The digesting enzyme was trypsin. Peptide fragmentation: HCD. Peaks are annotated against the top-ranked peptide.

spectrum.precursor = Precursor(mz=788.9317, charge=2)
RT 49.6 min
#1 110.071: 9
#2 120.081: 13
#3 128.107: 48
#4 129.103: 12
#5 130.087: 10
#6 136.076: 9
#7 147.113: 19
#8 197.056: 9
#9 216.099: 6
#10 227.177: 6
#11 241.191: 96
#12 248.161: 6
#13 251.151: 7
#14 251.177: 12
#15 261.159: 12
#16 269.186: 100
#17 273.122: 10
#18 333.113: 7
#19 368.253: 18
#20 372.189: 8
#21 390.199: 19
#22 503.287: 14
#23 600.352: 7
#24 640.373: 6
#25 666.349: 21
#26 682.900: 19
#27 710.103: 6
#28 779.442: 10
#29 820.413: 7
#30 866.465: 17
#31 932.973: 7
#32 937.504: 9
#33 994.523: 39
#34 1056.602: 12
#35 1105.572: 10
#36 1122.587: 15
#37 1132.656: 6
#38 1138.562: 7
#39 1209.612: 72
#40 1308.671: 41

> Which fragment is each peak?
147.113 = y1 +K, 261.159 = y2 +N, 390.199 = y3 +E, 503.287 = y4 +I, 666.349 = y5 +Y, 779.442 = y6 +I, 866.465 = y7 +S, 937.504 = y8 +A, 994.523 = y9 +G, 1122.587 = y10 +Q, 1209.612 = y11 +S, 1308.671 = y12 +V, 269.186 = b2 +[Acetyl]-LL, 368.253 = b3 +V, 640.373 = b6 +SQG, 129.103 = y1-18, 130.087 = y1-17, 372.189 = y3-18, 1105.572 = y10-17, 251.177 = b2-18, 128.107 = a1, 241.191 = a2, 216.099 = int(SQ), 273.122 = int(SQG), 136.076 = Y immonium

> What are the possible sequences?
[Acetyl]-LLVSQGASIYIENK
Match confidence: 0.99

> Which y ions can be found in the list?
y1, y2, y3, y4, y5, y6, y7, y8, y9, y10, y11 and y12.

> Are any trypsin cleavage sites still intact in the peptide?
None.

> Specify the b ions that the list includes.
b2, b3 and b6.